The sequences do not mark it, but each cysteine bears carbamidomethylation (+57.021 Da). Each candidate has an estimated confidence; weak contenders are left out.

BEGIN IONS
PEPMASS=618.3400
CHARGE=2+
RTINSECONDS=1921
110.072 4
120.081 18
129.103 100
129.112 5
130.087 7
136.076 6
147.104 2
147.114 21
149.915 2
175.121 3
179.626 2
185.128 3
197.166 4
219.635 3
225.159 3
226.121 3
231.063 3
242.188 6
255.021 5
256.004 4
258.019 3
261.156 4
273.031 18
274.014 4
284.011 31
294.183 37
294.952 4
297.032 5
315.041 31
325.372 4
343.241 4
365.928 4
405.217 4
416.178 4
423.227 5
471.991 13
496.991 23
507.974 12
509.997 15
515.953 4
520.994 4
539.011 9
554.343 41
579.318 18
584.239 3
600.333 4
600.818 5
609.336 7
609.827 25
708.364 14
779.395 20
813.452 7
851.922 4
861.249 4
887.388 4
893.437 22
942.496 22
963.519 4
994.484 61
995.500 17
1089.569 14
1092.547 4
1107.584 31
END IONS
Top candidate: KLTNAEGVEFK
P(correct): 0.99
Modifications: none
Elemental formula: C55H90N14O18
Calculated monoisotopic mass: 1234.6558 Da
Cleavages seen: 9 of 10
Precursor neutral mass: 1234.665 Da
Annotation: 120.081 (F immonium); 129.103 (y1-H2O); 130.087 (y1-NH3); 147.114 (y1); 225.159 (b2-NH3); 242.188 (b2); 294.183 (y2); 343.241 (b3); 405.217 (y3-H2O); 416.178 (internal TNAE); 423.227 (y3); 579.318 (y5); 609.336 (precursor-H2O^2); 609.827 (precursor-NH3^2); 708.364 (y6); 779.395 (y7); 813.452 (b8); 893.437 (y8); 942.496 (b9); 994.484 (y9); 1089.569 (b10); 1107.584 (y10)

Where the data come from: Species of origin: Homo sapiens. The data were collected using HCD fragmentation.